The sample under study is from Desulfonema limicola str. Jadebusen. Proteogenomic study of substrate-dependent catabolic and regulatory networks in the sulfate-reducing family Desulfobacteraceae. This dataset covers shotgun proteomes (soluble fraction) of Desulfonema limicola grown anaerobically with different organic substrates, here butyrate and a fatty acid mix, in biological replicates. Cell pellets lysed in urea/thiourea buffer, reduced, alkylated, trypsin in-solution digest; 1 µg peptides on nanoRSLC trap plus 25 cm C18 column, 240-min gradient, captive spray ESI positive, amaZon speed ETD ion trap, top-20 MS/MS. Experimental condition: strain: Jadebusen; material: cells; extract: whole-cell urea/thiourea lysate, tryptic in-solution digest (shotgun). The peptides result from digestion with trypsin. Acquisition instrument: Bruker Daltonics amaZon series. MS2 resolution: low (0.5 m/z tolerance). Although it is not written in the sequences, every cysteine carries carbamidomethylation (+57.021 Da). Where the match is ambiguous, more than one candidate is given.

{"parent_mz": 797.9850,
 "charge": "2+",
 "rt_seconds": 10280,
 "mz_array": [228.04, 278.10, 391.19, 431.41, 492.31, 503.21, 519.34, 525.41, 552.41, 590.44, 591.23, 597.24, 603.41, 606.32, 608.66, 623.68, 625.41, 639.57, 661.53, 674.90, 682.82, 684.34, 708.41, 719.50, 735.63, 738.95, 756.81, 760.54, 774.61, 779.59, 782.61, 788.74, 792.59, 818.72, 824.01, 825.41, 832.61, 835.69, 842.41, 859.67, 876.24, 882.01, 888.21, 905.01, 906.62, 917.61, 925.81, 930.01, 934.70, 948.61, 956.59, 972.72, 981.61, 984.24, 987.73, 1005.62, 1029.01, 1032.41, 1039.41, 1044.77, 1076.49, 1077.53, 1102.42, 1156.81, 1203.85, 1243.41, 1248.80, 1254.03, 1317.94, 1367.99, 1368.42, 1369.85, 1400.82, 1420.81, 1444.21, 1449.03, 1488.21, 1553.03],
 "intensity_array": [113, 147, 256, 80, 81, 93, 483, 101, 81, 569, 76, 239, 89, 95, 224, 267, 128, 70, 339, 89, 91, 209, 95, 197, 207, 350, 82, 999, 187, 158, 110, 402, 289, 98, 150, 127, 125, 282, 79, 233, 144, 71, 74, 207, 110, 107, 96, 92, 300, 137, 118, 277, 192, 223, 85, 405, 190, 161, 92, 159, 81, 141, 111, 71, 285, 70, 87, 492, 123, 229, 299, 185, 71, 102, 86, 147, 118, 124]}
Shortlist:
1. VQNPLALVVAAQIMK (confidence 0.99)
PTMs: none | Calculated monoisotopic mass: 1593.9276 Da | Precursor error: +17.4 ppm | Source protein: Pre-peptidase C-terminal domain-containing protein (dnl_40510, A0A975GHN1) | Protein's organism: Desulfonema limicola
Ions assigned: b2 = 228.04, y2 = 278.10, y3 = 391.19, y4 = 519.34, b5 = 552.41, y5 = 590.44, b6-NH3 = 606.32, b6 = 623.68, y6 = 661.53, b7-NH3 = 719.50, y7 = 760.54, precursor-H2O++ = 788.74, b8-NH3 = 818.72, b8 = 835.69, y8-NH3 = 842.41, y8 = 859.67, b9-NH3 = 917.61, b9 = 934.70, y9 = 972.72, b10-H2O = 987.73, b10 = 1005.62, y11 = 1156.81, y12 = 1254.03, b13 = 1317.94, y13 = 1367.99, b14 = 1449.03